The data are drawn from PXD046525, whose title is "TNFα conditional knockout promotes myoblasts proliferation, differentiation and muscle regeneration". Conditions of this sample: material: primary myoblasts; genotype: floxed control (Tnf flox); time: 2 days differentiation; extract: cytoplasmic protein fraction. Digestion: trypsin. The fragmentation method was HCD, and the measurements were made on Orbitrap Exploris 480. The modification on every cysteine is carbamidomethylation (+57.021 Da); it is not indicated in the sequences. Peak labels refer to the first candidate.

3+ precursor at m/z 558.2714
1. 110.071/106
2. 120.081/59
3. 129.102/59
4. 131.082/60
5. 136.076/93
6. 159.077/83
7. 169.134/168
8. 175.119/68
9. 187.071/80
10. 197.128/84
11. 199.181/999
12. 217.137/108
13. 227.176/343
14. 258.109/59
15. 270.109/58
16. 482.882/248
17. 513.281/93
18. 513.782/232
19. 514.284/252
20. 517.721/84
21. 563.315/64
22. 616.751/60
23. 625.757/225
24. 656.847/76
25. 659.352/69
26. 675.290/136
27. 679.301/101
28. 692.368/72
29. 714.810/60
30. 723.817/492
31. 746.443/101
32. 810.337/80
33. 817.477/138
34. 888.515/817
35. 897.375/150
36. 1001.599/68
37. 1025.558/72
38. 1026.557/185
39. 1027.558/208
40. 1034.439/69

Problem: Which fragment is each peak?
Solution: a2 199.181, y12^2 723.817, b2 227.176, y12^3 482.882, y10^2 625.757, int. PV-CO 169.134, y7 897.375, y11^2 675.290, imm. H 110.071, y5 679.301, int. PV 197.128, y8^2 517.721, y6 810.337, y8 1034.439, y1 175.119, y10-H2O^2 616.751, y12-H2O^2 714.810

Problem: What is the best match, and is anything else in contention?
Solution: LIPVTDHSMNVCMR 0.99
Likely also present: IIAANSITLAK, charge 2, m/z 557.85; its peaks: y7 746.443, y8 817.477, y9 888.515, y10 1001.599